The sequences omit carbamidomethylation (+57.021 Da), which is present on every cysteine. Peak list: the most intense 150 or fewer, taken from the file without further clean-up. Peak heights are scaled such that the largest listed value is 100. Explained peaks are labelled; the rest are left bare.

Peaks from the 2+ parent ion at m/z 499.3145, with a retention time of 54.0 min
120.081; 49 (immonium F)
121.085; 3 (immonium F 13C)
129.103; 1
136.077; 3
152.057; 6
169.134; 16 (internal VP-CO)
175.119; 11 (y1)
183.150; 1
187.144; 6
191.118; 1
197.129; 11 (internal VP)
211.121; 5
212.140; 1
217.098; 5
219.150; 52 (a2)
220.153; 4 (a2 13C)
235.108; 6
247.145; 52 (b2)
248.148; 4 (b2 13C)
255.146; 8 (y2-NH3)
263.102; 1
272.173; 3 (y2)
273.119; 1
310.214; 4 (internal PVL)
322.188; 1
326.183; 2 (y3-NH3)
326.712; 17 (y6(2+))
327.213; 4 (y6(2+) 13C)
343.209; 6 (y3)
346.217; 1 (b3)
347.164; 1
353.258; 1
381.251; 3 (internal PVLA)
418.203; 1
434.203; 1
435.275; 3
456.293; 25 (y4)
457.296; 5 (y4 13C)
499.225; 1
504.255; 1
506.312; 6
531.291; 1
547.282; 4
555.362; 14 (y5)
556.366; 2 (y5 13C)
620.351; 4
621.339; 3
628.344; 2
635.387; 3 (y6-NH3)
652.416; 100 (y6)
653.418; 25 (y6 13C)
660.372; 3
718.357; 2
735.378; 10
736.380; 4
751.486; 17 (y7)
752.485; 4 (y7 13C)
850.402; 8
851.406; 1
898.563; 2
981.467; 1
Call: VFVPVLAPR, probability 0.99
Modifications: none | Formula: C49H80N12O10 | Calculated monoisotopic mass: 996.6120 Da | Precursor error: +2.4 ppm | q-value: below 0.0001 | Protein: Methyltransferase type 11 domain-containing protein (BruAb1_1962, Q57AR8) | Position in protein: 230-238 | Species: Brucella abortus | Precursor neutral mass: 996.614 Da

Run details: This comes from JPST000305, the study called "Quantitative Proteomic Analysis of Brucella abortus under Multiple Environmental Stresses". The sample was taken from Brucella abortus. Sample details: strain: 104-M; material: cells. Protease used: trypsin. Analysis was carried out on Q Exactive.